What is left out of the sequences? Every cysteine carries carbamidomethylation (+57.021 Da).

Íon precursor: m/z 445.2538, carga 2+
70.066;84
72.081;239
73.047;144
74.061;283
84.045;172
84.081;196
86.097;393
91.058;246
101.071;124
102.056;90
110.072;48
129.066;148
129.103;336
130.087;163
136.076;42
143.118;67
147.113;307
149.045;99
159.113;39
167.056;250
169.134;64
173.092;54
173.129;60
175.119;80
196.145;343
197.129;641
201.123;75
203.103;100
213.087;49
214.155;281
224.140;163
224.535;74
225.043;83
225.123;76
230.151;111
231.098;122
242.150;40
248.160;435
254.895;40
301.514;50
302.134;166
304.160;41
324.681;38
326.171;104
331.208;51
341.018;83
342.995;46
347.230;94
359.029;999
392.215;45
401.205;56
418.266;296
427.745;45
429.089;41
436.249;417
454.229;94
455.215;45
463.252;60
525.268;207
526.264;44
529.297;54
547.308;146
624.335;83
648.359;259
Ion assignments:
y1: 147.113
y2: 248.160
y3: 347.230
y4: 418.266
y5: 547.308
y6: 648.359
y6++: 324.681
b2: 242.150
y1-H2O: 129.103
y1-NH3: 130.087
y2-H2O: 230.151
y4-NH3++: 201.123
y5-H2O: 529.297
b2-H2O: 224.140
b2-NH3: 225.123
b3-NH3: 326.171
b4-H2O: 454.229
b4-NH3: 455.215
b5-H2O: 525.268
b6-H2O: 624.335
a1: 101.071
a2: 214.155
precursor-H2O++: 436.249
int TE-CO: 203.103
int TE-H2O: 213.087
int TE: 231.098
int TEA: 302.134
int TEAV: 401.205
imm V: 72.081
imm T: 74.061
imm E-H2O: 84.045
imm K-NH3: 84.081
imm L/I: 86.097
imm E: 102.056
Peptide: QITEAVTK
Match probability: 99%
Next best: nothing close
Modifications: none
Precursor error: +1.6 ppm
Observed mass: 888.493 Da

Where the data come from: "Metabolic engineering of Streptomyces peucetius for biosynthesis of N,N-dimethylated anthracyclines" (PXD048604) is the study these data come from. This sample is of Streptomyces peucetius subsp. caesius origin. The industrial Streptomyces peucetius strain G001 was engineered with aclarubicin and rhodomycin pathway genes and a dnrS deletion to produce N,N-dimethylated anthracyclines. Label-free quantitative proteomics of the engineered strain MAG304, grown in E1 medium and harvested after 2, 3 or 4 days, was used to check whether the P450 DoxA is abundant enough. Enzyme: trypsin. Fragment spectra were generated by HCD and measured on Q Exactive HF.